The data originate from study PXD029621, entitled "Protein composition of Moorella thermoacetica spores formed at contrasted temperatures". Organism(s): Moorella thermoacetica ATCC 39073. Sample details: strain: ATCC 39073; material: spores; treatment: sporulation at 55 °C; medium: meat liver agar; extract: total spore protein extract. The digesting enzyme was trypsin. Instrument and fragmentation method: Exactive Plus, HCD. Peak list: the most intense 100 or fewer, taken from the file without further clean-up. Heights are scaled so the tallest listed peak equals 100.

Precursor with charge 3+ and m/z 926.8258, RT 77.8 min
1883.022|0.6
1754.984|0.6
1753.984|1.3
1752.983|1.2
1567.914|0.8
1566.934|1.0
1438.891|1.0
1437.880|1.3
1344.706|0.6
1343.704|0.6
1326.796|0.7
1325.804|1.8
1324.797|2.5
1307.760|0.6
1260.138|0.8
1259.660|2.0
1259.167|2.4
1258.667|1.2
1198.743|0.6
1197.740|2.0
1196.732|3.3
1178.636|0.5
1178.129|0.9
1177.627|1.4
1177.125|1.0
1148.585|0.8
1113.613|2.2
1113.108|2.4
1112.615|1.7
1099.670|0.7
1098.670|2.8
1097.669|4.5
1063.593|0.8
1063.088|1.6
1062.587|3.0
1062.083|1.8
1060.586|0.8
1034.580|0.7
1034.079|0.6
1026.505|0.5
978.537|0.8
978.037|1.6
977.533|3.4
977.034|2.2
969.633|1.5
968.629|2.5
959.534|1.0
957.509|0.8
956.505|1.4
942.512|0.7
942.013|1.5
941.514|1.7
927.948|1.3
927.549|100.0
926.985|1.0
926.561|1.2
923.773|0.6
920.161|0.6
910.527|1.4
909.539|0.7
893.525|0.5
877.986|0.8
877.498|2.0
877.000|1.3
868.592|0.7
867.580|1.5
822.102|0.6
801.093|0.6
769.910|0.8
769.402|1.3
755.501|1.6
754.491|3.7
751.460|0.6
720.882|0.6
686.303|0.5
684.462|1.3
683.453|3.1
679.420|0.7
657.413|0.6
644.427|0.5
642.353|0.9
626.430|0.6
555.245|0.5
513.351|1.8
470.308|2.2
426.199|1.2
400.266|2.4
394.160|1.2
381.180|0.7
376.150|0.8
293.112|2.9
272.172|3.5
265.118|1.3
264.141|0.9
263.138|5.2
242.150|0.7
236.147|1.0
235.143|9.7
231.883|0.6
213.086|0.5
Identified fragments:
235.143	a2
236.147	a2 13C
242.150	internal LQ
263.138	b2
264.141	b2 13C
265.118	internal YE-CO
272.172	y2
293.112	internal YE
376.150	internal YET-H2O
394.160	internal YET
400.266	y3
426.199	b3
513.351	y4
555.245	b4
626.430	y5
683.453	y6
684.462	y6 13C
754.491	y7
755.501	y7 13C
867.580	y8
877.000	y16++
877.498	y16++ 13C
941.514	y17++
942.013	y17++ 13C
942.512	y17++ 13C2
968.629	y9
969.633	y9 13C
977.034	y18++
977.533	y18++ 13C
978.037	y18++ 13C2
978.537	y18++ 13C3
1062.083	y20++
1062.587	y20++ 13C
1063.088	y20++ 13C2
1063.593	y20++ 13C3
1097.669	y10
1098.670	y10 13C
1099.670	y10 13C2
1112.615	y21++
1113.108	y21++ 13C
1113.613	y21++ 13C2
1177.125	y22++
1177.627	y22++ 13C
1178.129	y22++ 13C2
1178.636	y22++ 13C3
1196.732	y11
1197.740	y11 13C
1198.743	y11 13C2
1258.667	y23++
1259.167	y23++ 13C
1259.660	y23++ 13C2
1307.760	y12-NH3
1324.797	y12
1325.804	y12 13C
1437.880	y13
1438.891	y13 13C
1566.934	y14
1752.983	y16
1753.984	y16 13C
1754.984	y16 13C2
Best hit: YVYETGLAEGEELQVETLAGIIKPR
Match probability: 0.99
Chemical formula: C125H200N30O41
Monoisotopic mass: 2777.4487 Da
Precursor mass error: +2.5 ppm
Bond coverage: 20 of 24
Neutral mass: 2777.456 Da
Order taken from the database: Y1-V2, G6-L7, G10-E11, P24-R25